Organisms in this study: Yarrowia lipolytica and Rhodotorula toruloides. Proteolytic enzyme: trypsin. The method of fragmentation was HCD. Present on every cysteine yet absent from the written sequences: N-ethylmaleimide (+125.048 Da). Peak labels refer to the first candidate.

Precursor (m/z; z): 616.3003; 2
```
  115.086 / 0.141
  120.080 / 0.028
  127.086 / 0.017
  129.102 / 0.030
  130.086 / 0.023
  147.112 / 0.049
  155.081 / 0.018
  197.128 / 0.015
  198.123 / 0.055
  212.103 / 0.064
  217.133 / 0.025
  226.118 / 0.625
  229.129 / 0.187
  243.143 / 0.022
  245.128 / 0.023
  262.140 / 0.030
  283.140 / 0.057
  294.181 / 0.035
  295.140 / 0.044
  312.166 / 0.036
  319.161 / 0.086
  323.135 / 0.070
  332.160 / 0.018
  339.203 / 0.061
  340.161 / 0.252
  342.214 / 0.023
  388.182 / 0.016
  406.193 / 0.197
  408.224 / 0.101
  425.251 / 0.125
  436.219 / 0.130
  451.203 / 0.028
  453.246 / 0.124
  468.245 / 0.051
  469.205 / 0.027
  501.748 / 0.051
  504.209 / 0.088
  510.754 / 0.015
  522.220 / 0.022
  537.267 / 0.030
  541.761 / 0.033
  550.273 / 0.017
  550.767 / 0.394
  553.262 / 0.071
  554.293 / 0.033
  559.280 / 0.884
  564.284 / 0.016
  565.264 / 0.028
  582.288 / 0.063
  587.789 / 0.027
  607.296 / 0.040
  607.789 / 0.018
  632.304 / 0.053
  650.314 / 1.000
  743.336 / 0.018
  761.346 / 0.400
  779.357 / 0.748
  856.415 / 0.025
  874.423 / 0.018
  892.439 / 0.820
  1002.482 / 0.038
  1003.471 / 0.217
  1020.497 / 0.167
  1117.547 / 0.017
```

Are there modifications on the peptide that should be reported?
The answer is no.

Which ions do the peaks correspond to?
y1+ at 147.11; y2+ at 262.14; y3+ at 319.16; y4+ at 406.19; y5+ at 553.26; y6+ at 650.31; y7+ at 779.36; y8+ at 892.44; y9+ at 1020.50; y9++ at 510.75; y10+ at 1117.55; y10++ at 559.28; y11++ at 587.79; b3+ at 212.10; b4+ at 340.16; b5+ at 453.25; b6+ at 582.29; y1-H2O+ at 129.10; y1-NH3+ at 130.09; y4-H2O+ at 388.18; y6-H2O+ at 632.30; y7-H2O+ at 761.35; y8-H2O+ at 874.42; y9-H2O+ at 1002.48; y9-NH3+ at 1003.47; y9-H2O++ at 501.75; y10-H2O++ at 550.27; y10-NH3++ at 550.77; b4-NH3+ at 323.14; b5-NH3+ at 436.22; b6-NH3+ at 565.26; a4+ at 312.17; a5+ at 425.25; a6+ at 554.29; prec-H2O++ at 607.30; prec-NH3++ at 607.79; int(GP-CO) at 127.09; int(GP) at 155.08; int(PQ-CO) at 198.12; int(PF-CO) at 217.13; int(PQ) at 226.12; int(PF) at 245.13; int(GPQ) at 283.14; int(PFS) at 332.16; int(PQI) at 339.20; int(PQIE) at 468.25; int(PFSGD) at 504.21; Imm-F at 120.08

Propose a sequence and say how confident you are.
GGPQIEPFSGDK (0.99)

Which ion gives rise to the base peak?
The peak at m/z 650.314 is assigned to y6+, which represents the last 6 residues (PFSGDK), charge 1+.

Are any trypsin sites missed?
It has none.

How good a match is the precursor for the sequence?
Theoretical m/z 616.3013; mass error -1.6 ppm.

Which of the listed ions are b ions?
b3, b4, b5 and b6.